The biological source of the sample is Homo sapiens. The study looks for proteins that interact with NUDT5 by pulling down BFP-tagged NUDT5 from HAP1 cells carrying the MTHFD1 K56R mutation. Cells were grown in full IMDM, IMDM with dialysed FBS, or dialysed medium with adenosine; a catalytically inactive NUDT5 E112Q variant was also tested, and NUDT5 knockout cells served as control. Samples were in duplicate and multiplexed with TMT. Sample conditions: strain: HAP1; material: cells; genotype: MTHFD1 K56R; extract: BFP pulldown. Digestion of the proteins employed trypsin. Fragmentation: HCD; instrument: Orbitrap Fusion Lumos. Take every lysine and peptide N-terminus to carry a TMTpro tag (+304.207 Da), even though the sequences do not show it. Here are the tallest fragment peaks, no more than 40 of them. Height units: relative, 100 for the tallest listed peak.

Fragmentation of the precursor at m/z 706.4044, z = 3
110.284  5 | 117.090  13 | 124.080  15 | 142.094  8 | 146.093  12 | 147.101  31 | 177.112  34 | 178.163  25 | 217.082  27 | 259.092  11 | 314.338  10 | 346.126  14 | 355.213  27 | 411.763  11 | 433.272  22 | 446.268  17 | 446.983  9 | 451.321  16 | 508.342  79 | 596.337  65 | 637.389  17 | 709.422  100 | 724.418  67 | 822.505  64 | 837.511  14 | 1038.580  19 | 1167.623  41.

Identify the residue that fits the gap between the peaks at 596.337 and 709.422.
The separation is 113.085, consistent with leucine or isoleucine (L/I) at residue mass 113.084.

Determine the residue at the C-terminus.
Lysine, K.

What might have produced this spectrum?
1. QYIISEELISEGK (0.99)

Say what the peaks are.
451.321 [y1 +K], 508.342 [y2 +G], 637.389 [y3 +E], 724.418 [y4 +S], 433.272 [b1 +Q], 596.337 [b2 +Y], 709.422 [b3 +I], 822.505 [b4 +I], 1038.580 [b6 +SE], 1167.623 [b7 +E], 217.082 [int(SE)], 259.092 [int(EE)], 346.126 [int(SEE)]